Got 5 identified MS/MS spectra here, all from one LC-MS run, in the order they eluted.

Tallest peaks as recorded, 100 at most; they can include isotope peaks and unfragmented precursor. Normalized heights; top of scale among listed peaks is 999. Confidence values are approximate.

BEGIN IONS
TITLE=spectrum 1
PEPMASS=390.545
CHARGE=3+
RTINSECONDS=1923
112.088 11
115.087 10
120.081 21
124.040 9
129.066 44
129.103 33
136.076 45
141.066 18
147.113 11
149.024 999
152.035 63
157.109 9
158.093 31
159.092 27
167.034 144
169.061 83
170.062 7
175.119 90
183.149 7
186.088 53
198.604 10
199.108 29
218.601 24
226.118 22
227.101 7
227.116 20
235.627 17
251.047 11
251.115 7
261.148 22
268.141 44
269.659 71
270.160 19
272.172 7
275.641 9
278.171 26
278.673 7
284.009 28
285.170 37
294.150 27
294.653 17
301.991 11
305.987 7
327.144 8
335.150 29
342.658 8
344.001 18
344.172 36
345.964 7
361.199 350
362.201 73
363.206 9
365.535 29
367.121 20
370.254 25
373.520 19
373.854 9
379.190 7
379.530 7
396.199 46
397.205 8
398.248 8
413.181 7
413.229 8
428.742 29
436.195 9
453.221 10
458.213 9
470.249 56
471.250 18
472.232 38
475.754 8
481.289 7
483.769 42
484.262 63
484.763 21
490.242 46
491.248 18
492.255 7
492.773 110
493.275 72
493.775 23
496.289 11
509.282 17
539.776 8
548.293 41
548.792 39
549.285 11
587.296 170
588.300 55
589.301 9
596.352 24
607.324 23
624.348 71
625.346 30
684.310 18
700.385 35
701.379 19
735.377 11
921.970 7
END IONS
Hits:
  GQQRLPEWR: 99%
Fragment annotation:
361.199  y2+
587.296  y4+
492.773  y7++
175.119  y1+
169.061  b2-NH3+
362.201  y2+ 13C
493.275  y7++ 13C
484.262  y7-NH3++
470.249  b4+
588.300  y4+ 13C
186.088  b2+
490.242  y3+
483.769  y7-H2O++
548.293  y8-NH3++
548.792  y8-NH3++ 13C
472.232  y3-H2O+
344.172  y2-NH3+
700.385  y5+
158.093  a2+
428.742  y6++
294.150  y4++
159.092  immonium W
493.775  y7++ 13C2
484.763  y7-NH3++ 13C
227.116  b4-NH3++
491.248  y3+ 13C
471.250  b4+ 13C
294.653  y4++ 13C
235.627  b4++
112.088  immonium R-NH3
496.289  internal RLPE
453.221  b4-NH3+
363.206  y2+ 13C2
157.109  y1-H2O+
589.301  y4+ 13C2
413.229  internal QQR
413.181  internal PEW
492.255  y3+ 13C2

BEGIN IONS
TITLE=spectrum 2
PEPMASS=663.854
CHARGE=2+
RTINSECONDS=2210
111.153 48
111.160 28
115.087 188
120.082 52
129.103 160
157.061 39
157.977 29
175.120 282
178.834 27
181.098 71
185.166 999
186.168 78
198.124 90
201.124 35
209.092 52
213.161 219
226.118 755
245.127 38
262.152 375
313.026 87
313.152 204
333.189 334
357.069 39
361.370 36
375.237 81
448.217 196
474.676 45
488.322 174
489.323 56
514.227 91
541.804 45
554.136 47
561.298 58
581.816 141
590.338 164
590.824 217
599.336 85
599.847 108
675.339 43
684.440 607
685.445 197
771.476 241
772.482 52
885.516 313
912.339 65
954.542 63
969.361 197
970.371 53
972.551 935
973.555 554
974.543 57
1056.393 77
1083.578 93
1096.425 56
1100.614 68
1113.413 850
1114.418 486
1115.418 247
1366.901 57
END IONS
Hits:
  (ac)-SPQSNSPVLLSR: 99%
Fragment annotation:
185.166  internal VL-CO
972.551  y9+
226.118  internal PQ
684.440  y6+
973.555  y9+ 13C
262.152  y2+
885.516  y8+
175.120  y1+
771.476  y7+
213.161  internal VL
590.824  y11-NH3++
313.152  internal PQS
685.445  y6+ 13C
488.322  y4+
1083.578  y10-NH3+
514.227  internal PQSNS
198.124  internal PQ-CO
599.336  y11++
375.237  y3+
186.168  internal VL-CO 13C
1100.614  y10+
954.542  y9-H2O+
489.323  y4+ 13C
209.092  b2-H2O+
772.482  y7+ 13C
541.804  y10-H2O++
245.127  y2-NH3+
201.124  internal LS

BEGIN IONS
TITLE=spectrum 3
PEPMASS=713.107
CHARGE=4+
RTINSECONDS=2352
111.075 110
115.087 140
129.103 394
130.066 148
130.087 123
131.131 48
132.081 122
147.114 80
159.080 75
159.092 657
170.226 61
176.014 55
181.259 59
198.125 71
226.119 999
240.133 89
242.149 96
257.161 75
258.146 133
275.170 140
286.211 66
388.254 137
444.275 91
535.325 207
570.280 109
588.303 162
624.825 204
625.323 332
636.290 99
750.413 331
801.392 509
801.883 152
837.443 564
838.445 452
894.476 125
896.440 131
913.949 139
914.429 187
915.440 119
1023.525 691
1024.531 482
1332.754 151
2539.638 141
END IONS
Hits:
  KEDSKTPQKEESDVPQWSSQFLQK: 90%
Fragment annotation:
226.119  internal PQ
1023.525  y8+
159.092  immonium W
837.443  y7+
801.392  b14++
1024.531  y8+ 13C
838.445  y7+ 13C
129.103  y1-H2O+
750.413  y6+
535.325  y4+
624.825  y10++
588.303  b5+
275.170  y2+
913.949  b16++
388.254  y3+
258.146  b2+
896.440  b8-H2O+
130.087  y1-NH3+
570.280  b5-H2O+
242.149  internal LQ
240.133  b2-H2O+
147.114  y1+
257.161  y2-H2O+
198.125  internal PQ-CO

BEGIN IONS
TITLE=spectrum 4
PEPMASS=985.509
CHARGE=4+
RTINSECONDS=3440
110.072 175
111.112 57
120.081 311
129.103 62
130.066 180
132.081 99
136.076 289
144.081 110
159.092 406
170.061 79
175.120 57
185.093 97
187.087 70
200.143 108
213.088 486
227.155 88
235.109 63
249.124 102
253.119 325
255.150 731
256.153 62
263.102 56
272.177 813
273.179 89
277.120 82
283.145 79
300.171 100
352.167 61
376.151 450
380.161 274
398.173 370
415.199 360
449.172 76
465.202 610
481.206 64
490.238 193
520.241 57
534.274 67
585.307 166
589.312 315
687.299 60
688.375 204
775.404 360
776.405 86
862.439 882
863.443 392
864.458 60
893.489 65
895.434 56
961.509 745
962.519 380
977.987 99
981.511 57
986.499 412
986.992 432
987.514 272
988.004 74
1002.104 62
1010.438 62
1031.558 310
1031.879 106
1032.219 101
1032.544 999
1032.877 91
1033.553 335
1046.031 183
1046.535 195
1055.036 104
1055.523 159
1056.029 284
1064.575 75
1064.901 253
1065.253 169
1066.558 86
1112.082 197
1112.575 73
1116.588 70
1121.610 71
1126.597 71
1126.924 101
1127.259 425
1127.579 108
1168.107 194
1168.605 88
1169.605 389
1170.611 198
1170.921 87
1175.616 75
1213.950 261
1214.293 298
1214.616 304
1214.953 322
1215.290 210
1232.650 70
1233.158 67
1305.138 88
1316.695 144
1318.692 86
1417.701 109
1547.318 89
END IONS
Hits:
  WLDFGEVSTQEALKLIHPTENITFHAVSSVVNNSR: 99%
Fragment annotation:
1032.544  y10+
862.439  y8+
272.177  a2+
961.509  y9+
159.092  immonium W
863.443  y8+ 13C
1169.605  y11+
962.519  y9+ 13C
775.404  y7+
415.199  b3+
1033.553  y10+ 13C
589.312  y5+
120.081  immonium F
1031.558  y28+++
1214.293  y33+++ 13C
1213.950  y33+++
1064.901  y29+++ 13C
688.375  y6+
1170.611  y11+ 13C
1046.535  y19-H2O++ 13C
1168.107  y21++
490.238  y4+
1046.031  y19-H2O++
110.072  immonium H
585.307  y11++
1055.523  b28+++
1316.695  y12+
1417.701  y13+
1055.036  y19++
249.124  internal TF
1126.924  y31+++ 13C
300.171  b2+
977.987  y18-NH3++
273.179  a2+ 13C
1168.605  y21++ 13C
776.405  y7+ 13C
1175.616  y32+++
1064.575  y29+++
1126.597  y31+++
235.109  internal DF-CO
175.120  y1+
263.102  internal DF

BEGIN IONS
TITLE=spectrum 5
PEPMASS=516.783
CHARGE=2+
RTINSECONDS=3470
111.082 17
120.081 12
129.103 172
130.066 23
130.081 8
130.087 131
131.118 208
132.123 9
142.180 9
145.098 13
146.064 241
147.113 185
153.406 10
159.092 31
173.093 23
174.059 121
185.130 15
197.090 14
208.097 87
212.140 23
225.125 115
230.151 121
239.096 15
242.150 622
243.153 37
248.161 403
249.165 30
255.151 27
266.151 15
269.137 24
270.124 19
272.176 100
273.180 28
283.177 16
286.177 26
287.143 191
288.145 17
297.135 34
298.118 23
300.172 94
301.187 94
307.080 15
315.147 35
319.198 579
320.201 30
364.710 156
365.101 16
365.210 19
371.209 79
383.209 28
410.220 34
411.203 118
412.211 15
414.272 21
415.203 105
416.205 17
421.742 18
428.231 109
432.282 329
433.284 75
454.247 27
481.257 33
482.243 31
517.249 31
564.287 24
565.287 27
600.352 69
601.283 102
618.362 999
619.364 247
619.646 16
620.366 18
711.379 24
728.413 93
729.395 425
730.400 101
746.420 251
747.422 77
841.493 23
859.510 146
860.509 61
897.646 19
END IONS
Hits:
  (ac)-MLQWLATK: 99%
Fragment annotation:
618.362  y5+
242.150  internal LQ
319.198  y3+
729.395  y6-NH3+
248.161  y2+
432.282  y4+
746.420  y6+
619.364  y5+ 13C
146.064  a1+
287.143  b2+
147.113  y1+
129.103  y1-H2O+
364.710  y6-H2O++
859.510  y7+
130.087  y1-NH3+
174.059  b1+
230.151  y2-H2O+
428.231  internal LQW
415.203  b3+
601.283  b4+
730.400  y6-NH3+ 13C
272.176  internal WL-CO
301.187  y3-H2O+
300.172  internal WL
728.413  y6-H2O+
371.209  internal WLA
747.422  y6+ 13C
433.284  y4+ 13C
600.352  y5-H2O+
860.509  y7+ 13C
243.153  internal LQ 13C
315.147  internal QW
159.092  immonium W
320.201  y3+ 13C
249.165  y2+ 13C
273.180  internal WL-CO 13C
286.177  internal LAT
841.493  y7-H2O+
173.093  internal AT
414.272  y4-H2O+
365.210  y6-H2O++ 13C
620.366  y5+ 13C2
421.742  y7-NH3++
416.205  b3+ 13C
288.145  b2+ 13C
185.130  internal LA
145.098  internal AT-CO

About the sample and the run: Sample origin: Homo sapiens. Digestion enzyme: trypsin. Fragmentation was done with HCD.